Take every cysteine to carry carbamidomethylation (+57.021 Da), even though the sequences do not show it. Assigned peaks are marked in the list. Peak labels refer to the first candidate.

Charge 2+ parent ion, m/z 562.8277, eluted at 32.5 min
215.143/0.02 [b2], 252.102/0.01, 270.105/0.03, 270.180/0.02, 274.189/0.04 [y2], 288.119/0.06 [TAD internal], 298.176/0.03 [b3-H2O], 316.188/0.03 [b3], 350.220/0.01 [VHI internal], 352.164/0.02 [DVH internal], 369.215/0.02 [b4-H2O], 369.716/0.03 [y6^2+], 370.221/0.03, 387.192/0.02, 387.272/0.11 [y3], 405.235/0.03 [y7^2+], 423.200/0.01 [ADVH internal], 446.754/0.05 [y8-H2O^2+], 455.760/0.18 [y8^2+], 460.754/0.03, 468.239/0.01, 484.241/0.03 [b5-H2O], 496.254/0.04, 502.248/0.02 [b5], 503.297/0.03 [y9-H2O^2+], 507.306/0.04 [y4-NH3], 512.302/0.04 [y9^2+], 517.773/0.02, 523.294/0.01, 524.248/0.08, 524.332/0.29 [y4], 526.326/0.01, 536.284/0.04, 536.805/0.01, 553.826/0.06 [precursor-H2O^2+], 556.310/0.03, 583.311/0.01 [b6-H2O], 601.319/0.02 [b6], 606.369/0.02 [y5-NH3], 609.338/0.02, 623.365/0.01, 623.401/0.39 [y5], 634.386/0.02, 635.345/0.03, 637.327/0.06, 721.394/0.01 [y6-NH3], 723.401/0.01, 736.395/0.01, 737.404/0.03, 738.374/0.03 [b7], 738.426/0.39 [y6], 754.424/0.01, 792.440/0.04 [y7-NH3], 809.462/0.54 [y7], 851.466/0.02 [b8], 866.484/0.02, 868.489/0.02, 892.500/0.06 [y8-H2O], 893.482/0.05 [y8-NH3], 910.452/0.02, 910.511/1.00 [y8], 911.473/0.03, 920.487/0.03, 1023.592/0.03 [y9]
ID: TLTADVHIVR
Reliability: 99%
Mods: none; Molecular formula: C49H85N15O15; Calculated monoisotopic mass: 1123.6350 Da; Backbone bonds with an ion: 8 of 9

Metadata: Taxonomy: Adineta vaga. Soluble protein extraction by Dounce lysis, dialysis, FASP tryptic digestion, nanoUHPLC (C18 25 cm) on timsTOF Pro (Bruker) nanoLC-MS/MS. The sample: material: whole animal soluble protein extract. Digestion protease: trypsin. MS instrument: timsTOF Pro.